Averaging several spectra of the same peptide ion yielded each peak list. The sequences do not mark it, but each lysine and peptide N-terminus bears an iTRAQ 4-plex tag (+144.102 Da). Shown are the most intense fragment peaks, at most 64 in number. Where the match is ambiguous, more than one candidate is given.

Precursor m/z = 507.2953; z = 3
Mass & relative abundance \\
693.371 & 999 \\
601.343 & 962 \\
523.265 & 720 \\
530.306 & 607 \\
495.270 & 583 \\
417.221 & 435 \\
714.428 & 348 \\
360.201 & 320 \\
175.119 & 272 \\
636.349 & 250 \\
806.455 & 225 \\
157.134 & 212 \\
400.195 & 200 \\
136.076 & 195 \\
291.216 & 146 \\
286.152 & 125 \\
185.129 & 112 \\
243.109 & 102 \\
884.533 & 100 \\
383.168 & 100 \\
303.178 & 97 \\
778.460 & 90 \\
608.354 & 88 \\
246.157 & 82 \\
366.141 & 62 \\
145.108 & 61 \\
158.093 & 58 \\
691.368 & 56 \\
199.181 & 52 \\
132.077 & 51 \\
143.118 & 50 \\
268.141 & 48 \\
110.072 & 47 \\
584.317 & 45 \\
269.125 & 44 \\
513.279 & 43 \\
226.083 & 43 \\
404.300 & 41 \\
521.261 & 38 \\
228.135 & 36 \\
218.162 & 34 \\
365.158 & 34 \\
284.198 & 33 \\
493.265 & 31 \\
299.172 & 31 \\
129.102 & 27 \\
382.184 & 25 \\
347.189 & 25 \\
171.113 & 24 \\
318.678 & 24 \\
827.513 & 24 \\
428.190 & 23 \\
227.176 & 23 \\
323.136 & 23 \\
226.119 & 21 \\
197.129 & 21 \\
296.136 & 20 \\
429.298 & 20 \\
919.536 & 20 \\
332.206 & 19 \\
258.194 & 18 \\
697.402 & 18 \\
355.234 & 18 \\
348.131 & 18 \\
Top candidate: TNYLGLLAINQR
ID confidence: 99%
Modified residues: only the fixed ones
Calculated mass: 1518.8640 Da
Matched intensity: 88%
Bond coverage: 11 of 11
Matched peaks: imm(Y) (136.076); int. LG-CO (143.118); whole tag (145.108); int. LA-CO (157.134); y(1)-NH3 (158.093); int. LG (171.113); y(1) (175.119); int. LA (185.129); int. LL-CO (199.181); a(1) (218.162); int. LL (227.176); int. IN (228.135); int. NQ (243.109); b(1) (246.157); int. LGL (284.198); y(2)-NH3 (286.152); int. AIN (299.172); y(2) (303.178); a(2) (332.206); int. GLLA (355.234); b(2) (360.201); y(3)-NH3 (400.195); y(3) (417.221); a(3) (495.270); y(4)-NH3 (513.279); b(3) (523.265); y(4) (530.306); y(5)-NH3 (584.317); y(5) (601.343); a(4) (608.354); b(4) (636.349); b(5) (693.371); y(6)-NH3 (697.402); y(6) (714.428); a(6) (778.460); b(6) (806.455); y(7) (827.513); y(8) (884.533); b(7) (919.536)

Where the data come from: The biological material was derived from Plasmodium falciparum. Fragment ions were generated by HCD.